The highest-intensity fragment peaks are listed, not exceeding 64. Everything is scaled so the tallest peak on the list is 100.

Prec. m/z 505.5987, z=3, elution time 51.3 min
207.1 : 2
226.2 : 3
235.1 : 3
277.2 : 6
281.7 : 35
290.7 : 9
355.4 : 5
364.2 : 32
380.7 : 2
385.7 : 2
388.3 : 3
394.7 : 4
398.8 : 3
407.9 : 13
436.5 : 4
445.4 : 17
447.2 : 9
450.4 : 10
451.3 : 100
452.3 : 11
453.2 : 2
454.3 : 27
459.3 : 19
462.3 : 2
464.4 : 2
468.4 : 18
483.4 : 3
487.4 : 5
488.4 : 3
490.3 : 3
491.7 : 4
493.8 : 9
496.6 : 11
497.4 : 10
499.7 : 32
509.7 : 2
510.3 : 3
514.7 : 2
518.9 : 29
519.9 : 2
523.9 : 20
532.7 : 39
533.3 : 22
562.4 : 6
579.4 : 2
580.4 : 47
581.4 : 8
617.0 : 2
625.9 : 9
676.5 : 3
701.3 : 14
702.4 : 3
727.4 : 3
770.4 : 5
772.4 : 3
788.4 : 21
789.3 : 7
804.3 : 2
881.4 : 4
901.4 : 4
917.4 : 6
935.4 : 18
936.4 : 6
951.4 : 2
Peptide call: YTAHDISFEK[+304.2071] - 0.99
PTMs: a TMTpro tag on K10 | Chemical formula: C63[13C]7H104N14[15N]2O21 | Theoretical neutral mass: 1513.7737 Da | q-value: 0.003 | From protein: 60S ribosomal protein L27 (RpL27, Q9VBN5) | Position in protein: 85-94 | Organism: Drosophila melanogaster | Order not shown by the fragments: A3-D5
Assigned peaks:
226.2 y1++
290.7 y2++
364.2 y3++
394.7 b7++
407.9 y4++
451.3 y1
452.3 y1 isotope
459.3 b8-H2O++
464.4 y5++
468.4 b8++
499.7 precursor-H2O+++
523.9 b9-H2O++
532.7 b9++
562.4 y2-H2O
580.4 y2
581.4 y2 isotope
625.9 y8++
676.5 y9++
701.3 b6
702.4 b6 isotope
727.4 y3
788.4 b7
789.3 b7 isotope
917.4 b8-H2O
935.4 b8
936.4 b8 isotope

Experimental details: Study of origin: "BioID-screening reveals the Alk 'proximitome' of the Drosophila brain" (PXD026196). Material from Drosophila melanogaster was analysed. Experimental condition: material: larval brain; extract: streptavidin pull-down of biotinylated proteins. Digestion of the proteins employed trypsin. The spectra come from Orbitrap Fusion Lumos, and fragmentation was by CID. MS2 resolution: low (0.5 m/z tolerance).